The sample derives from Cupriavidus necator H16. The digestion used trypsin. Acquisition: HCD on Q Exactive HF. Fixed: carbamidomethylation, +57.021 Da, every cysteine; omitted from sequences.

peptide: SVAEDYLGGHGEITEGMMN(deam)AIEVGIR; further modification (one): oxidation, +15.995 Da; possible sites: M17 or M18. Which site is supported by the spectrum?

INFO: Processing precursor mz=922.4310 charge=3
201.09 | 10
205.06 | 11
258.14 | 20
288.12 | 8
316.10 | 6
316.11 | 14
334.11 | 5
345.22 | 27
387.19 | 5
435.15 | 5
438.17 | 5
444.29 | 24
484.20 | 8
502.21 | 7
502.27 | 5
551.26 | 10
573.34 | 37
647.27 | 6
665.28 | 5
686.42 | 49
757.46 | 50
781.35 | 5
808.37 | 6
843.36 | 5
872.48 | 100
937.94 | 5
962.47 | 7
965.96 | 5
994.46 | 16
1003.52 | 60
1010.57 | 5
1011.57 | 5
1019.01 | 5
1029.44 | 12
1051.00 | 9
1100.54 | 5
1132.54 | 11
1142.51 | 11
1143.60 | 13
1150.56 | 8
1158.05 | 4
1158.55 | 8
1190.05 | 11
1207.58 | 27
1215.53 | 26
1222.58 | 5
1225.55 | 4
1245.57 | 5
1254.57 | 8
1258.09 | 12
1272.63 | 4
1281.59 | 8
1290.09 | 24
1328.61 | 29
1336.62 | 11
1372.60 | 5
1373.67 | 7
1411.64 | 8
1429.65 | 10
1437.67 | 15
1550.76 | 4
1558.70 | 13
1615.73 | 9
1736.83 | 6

For y9(2+) at 502.27 and y9 at 1003.52, M17 gives a match and placement on M18 gives none. Site assignment: M17 (SVAEDYLGGHGEITEGM(ox)MN(deam)AIEVGIR).

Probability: 98%
Ion assignments: 201.09 -> int(AE); 205.06 -> int(GM(ox)); 258.14 -> b3; 288.12 -> int(TEG); 316.10 -> int(EGM(ox)-H2O); 316.11 -> int(AED); 334.11 -> int(EGM(ox)); 345.22 -> y3; 387.19 -> b4; 435.15 -> int(TEGM(ox)); 444.29 -> y4; 484.20 -> b5-H2O; 502.21 -> b5; 502.27 -> y9(2+); 573.34 -> y5; 647.27 -> b6-H2O; 665.28 -> b6; 686.42 -> y6; 757.46 -> y7; 808.37 -> b16(2+); 872.48 -> y8; 962.47 -> y19-CH4SO(2+); 965.96 -> y18(2+); 994.46 -> y19(2+); 1003.52 -> y9; 1019.01 -> y20-CH4SO(2+); 1051.00 -> y20(2+); 1100.54 -> y21-CH4SO(2+); 1132.54 -> y21(2+); 1150.56 -> y10; 1158.05 -> y22-CH4SO(2+); 1158.55 -> y22-CH4SO(2+) isotope; 1190.05 -> y22(2+); 1207.58 -> y11; 1215.53 -> b12; 1222.58 -> y23-CH4SO(2+); 1245.57 -> y23-H2O(2+); 1254.57 -> y23(2+); 1258.09 -> y24-CH4SO(2+); 1272.63 -> y12-CH4SO; 1281.59 -> y24-NH3(2+); 1290.09 -> y24(2+); 1328.61 -> b13; 1336.62 -> y12; 1373.67 -> y13-CH4SO; 1411.64 -> b14-H2O; 1437.67 -> y13; 1550.76 -> y14; 1558.70 -> b15; 1615.73 -> b16; 1736.83 -> y16